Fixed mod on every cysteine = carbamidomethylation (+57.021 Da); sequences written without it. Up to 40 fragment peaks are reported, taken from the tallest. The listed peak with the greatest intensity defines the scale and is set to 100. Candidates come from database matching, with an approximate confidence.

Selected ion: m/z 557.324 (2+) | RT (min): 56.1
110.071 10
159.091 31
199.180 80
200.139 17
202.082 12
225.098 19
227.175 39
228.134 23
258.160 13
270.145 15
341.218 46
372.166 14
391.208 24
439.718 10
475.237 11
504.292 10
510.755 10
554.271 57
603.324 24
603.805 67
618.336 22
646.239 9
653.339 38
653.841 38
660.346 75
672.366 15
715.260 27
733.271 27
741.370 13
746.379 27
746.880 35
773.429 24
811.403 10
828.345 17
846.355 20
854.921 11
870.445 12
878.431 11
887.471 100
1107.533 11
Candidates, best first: {"IINLGPVHPGP": "99%"}
Mods: none; Elemental formula: C52H84N14O13; Calculated monoisotopic mass: 1112.6342 Da; Share of listed intensity explained: 42%; Backbone bonds with an ion: 5 of 10; Protein match: Type 1 phosphatidylinositol 4,5-bisphosphate 4-phosphatase (PIP4P1, Q86T03); Protein positions: 150-160; Precursor neutral mass: 1112.633 Da; Peptide ends: one end was not made by the enzyme
Peak annotations: 270.145: y3, 603.324: y6, 660.346: y7, 773.429: y8, 887.471: y9, 227.175: b2, 341.218: b3, 870.445: y9-NH3, 199.180: a2, 391.208: int GPVH, 110.071: imm. H

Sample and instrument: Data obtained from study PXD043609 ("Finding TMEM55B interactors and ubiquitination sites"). Taxon: Homo sapiens. Recorded for this sample: strain: U2OS; material: cells; genotype: overexpression of TMEM55B-GFP; extract: GFP immunoprecipitation, gel bands. Proteolytic enzyme: trypsin. The measurements used Orbitrap Fusion Lumos as the mass spectrometer and HCD for fragmentation.